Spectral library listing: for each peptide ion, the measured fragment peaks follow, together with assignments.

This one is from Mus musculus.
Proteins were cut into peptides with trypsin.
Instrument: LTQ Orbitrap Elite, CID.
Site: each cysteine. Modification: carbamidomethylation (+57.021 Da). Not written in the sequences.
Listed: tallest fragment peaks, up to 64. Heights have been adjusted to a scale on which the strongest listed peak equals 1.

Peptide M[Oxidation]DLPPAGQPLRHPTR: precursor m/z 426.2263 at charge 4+
'173.4536' '0.024'
'186.0872' '0.029'
'187.1124' '0.026' y3^2+
'250.1660' '0.028'
'254.1611' '0.035'
'263.0691' '0.102' b2
'292.8437' '0.064' y7^3+
'332.4398' '0.053' y12^4+
'332.6898' '0.042' y12^4+ M+1
'349.6611' '0.033'
'354.5364' '0.033' y9^3+
'354.7126' '0.055'
'376.1525' '0.168' b3
'379.6995' '0.090'
'379.9519' '0.077'
'387.4592' '0.031'
'391.1978' '0.029'
'395.4498' '0.191'
'395.7004' '0.261'
'396.2070' '0.116'
'398.9625' '0.091'
'399.2131' '0.115'
'403.4414' '0.077'
'403.6929' '0.056'
'405.7234' '0.049'
'405.9715' '0.058'
'406.7165' '0.024'
'410.2271' '0.582' parent-CH4SO^4+
'410.4774' '0.588' parent-CH4SO^4+ M+1
'411.2466' '0.037'
'416.2195' '0.089'
'416.7269' '0.213'
'417.2230' '0.174'
'417.4721' '0.042'
'418.2189' '0.025'
'419.5592' '0.035'
'438.7612' '0.392' y7^2+
'442.9176' '1.000' y12^3+
'460.2391' '0.030'
'473.2039' '0.057' b4
'480.6124' '0.125' y13^3+
'500.9013' '0.031'
'502.7971' '0.026'
'505.9310' '0.040'
'506.2560' '0.025'
'506.5607' '0.027'
'510.9240' '0.042'
'518.9528' '0.024' y14^3+
'529.9061' '0.029'
'530.2448' '0.035'
'531.3010' '0.132' y9^2+
'540.7686' '0.043'
'544.7415' '0.028'
'566.8201' '0.088' y10^2+
'592.7511' '0.042'
'597.3060' '0.040'
'602.2756' '0.023'
'615.3457' '0.102' y11^2+
'630.7910' '0.073'
'641.2969' '0.050' b6
'676.3387' '0.031'
'693.3527' '0.048'
'694.3569' '0.087'
'791.4059' '0.045'
Assignment confidence: confident

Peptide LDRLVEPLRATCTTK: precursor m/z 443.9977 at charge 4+
'229.1182' '0.017' b2
'235.6580' '0.011'
'285.1921' '0.223'
'299.1900' '0.058' b5^2+
'314.1760' '0.011'
'314.6929' '0.033'
'340.7075' '0.016'
'349.7136' '0.153'
'349.8585' '0.235' y9^3+
'354.7055' '0.019' b6-H2O^2+
'363.7108' '0.273' b6^2+
'380.8655' '0.027'
'385.2190' '0.011' b3
'413.9509' '0.074'
'414.2014' '0.062'
'419.2167' '0.016' y7^2+
'421.9437' '0.119'
'422.1942' '0.115'
'429.0892' '0.024'
'475.7578' '0.017' y8^2+
'484.2884' '0.024' DRLV internal
'496.2513' '0.020'
'498.3042' '0.034' b4
'500.2379' '0.019'
'509.2358' '0.014' y4
'509.6271' '0.012'
'509.9567' '0.016'
'510.8842' '0.023'
'511.2324' '0.017'
'515.2848' '0.011'
'515.6258' '0.041' y13^3+
'524.2843' '1.000' y9^2+
'540.9088' '0.048'
'547.9628' '0.089'
'553.9664' '0.146' y14^3+
'565.2961' '0.015'
'579.8005' '0.045' y10-H2O^2+
'588.8055' '0.254' y10^2+
'597.3735' '0.074' b5
'609.3340' '0.040'
'613.3303' '0.051'
'627.3457' '0.037'
'638.3400' '0.012' y11^2+
'726.4142' '0.086' b6
Assignment confidence: confident